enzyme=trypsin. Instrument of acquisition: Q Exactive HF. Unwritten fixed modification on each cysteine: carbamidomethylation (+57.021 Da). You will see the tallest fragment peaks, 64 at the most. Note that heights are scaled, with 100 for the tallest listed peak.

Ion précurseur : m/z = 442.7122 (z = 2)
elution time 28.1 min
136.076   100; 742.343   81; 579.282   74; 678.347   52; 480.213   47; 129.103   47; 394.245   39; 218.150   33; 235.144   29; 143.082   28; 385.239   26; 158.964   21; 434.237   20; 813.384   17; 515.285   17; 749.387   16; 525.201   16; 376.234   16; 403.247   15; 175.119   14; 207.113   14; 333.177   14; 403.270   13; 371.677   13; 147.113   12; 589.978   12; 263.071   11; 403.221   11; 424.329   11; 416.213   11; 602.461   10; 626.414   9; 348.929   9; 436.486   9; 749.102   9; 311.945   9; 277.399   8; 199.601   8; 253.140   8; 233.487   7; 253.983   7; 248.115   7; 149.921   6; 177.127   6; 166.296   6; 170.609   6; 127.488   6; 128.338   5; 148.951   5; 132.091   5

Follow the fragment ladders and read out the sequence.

In neutral form, the 2+ precursor at m/z 442.7122 has a mass of 883.410 Da.

From a start of water plus a proton (19.018), the y ions read from the C-terminal end:
y1 147.113: +128.095 = K
y2 218.150: +71.037 = A
y3 333.177: +115.027 = D
y4 480.213: +147.036 = M(+15.99)
y5 579.282: +99.069 = V
y6 742.343: +163.061 = Y
y7 813.384: +71.041 = A
From the last y ion to the intact peptide (MH+): 71.03 = A

Peptide match AAYVM[+15.9949]DAK; calc. mass 883.411 Da.

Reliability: 99%
Identified fragments: 136.076 -> Imm-Y; 742.343 -> y6; 579.282 -> y5; 678.347 -> y6-CH4SO; 480.213 -> y4; 129.103 -> y1-H2O; 218.150 -> y2; 143.082 -> b2; 813.384 -> y7; 515.285 -> y5-CH4SO; 749.387 -> y7-CH4SO; 525.201 -> int. YVM[+15.9949]D; 333.177 -> y3; 371.677 -> y6++; 147.113 -> y1; 263.071 -> int. M[+15.9949]D; 416.213 -> y4-CH4SO